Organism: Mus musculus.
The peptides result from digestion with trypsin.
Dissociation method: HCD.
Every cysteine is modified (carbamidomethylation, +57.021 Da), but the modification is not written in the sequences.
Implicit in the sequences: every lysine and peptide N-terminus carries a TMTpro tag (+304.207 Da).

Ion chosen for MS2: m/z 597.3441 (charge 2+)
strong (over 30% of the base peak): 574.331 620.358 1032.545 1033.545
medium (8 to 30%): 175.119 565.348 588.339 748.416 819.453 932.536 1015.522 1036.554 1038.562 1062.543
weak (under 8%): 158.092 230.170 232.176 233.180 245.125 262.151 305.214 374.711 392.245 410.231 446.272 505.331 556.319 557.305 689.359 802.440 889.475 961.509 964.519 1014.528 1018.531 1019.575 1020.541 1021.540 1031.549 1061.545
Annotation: y1 +R 175.119, y2 +S 262.151, y4 +AI 446.272, y5 +Q 574.331, y6 +D 689.359, y7 +L 802.440, b1 +S 392.245, b2 +L 505.331, b3 +D 620.358, b4 +Q 748.416, b5 +A 819.453, b6 +I 932.536, b7 +S 1019.575, y1-NH3 158.092, y2-NH3 245.125, y5-H2O 556.319, y5-NH3 557.305, prec-H2O 2+ 588.339, whole tag 305.214
Leading candidate: SLDQAISR - 0.99
PTMs: only the fixed ones
Formula: C44[13C]7H89N13[15N]2O17
Calculated monoisotopic mass: 1192.6736 Da
Precursor error: +0.0 ppm
Measured neutral mass: 1192.674 Da